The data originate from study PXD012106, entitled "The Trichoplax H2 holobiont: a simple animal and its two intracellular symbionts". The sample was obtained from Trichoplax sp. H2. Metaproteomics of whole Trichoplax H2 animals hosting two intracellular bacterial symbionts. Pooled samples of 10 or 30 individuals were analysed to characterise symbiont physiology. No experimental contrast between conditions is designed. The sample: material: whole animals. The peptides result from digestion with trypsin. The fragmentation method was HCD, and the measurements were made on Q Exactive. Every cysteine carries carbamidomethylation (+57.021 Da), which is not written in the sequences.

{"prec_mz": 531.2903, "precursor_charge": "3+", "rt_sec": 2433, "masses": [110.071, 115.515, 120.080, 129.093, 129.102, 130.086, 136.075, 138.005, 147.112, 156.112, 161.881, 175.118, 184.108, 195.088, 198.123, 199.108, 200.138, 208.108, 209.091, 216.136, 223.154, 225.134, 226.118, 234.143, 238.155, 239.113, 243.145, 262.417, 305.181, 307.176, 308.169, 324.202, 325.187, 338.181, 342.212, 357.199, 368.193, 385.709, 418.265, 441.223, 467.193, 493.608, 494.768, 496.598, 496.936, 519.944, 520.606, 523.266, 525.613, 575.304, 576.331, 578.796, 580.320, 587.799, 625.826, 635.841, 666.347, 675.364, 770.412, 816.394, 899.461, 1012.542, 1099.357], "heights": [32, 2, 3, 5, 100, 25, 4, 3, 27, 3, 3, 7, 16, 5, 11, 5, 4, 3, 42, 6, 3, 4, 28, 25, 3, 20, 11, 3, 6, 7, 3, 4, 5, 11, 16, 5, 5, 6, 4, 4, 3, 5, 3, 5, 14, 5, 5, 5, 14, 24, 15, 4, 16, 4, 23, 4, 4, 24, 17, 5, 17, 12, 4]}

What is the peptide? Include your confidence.
NKVTHIEGHGTIASK
Conf.: 99%

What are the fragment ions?
imm(H) = 110.071; y1-18 = 129.102; y1-17 = 130.086; y1 = 147.112; GH internal = 195.088; y2-18 = 216.136; b2-18 = 225.134; b2-17 = 226.118; y2 = 234.143; TH internal = 239.113; b2 = 243.145; y3 = 305.181; b3-18 = 324.202; b3-17 = 325.187; VTH internal = 338.181; b3 = 342.212; y7(2+) = 357.199; y8(2+) = 385.709; y4 = 418.265; y9-18(2+) = 441.223; precursor-17(3+) = 525.613; y11(2+) = 575.304; y6 = 576.331; b11-18(2+) = 578.796; b5 = 580.320; b11(2+) = 587.799; y12(2+) = 625.826; y13-18(2+) = 666.347; y13(2+) = 675.364; y8 = 770.412; y9 = 899.461; y10 = 1012.542

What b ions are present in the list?
b2, b3, b5 and b11.

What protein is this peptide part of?
dihydrolipoyl dehydrogenase (TRIADDRAFT_63944, B3RY02, Trichoplax adhaerens), residues 141 to 155.

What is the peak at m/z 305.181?
The peak at m/z 305.181 is y3: the last 3 residues (ASK), charge 1+.